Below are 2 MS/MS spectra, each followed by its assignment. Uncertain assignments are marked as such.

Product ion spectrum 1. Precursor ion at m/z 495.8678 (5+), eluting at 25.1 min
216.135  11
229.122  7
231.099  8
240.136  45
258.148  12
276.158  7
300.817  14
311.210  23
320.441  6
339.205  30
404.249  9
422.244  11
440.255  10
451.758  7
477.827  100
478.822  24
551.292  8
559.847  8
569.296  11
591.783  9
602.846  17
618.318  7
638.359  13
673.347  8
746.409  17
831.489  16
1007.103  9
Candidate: no reliable match

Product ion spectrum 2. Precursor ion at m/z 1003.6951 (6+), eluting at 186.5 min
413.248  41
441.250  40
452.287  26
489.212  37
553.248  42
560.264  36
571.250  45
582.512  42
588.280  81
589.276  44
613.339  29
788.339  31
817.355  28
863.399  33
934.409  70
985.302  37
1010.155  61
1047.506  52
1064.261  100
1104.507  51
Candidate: none found

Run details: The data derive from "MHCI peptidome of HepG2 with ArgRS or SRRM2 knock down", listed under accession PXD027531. Derived from Homo sapiens. Sample details: strain: HepG2; material: cells; genotype: non-targeting control shRNA; extract: MHC class I-bound peptides. The spectra come from peptides that were not subjected to protease digestion. MS/MS on Q Exactive HF, fragmentation by HCD.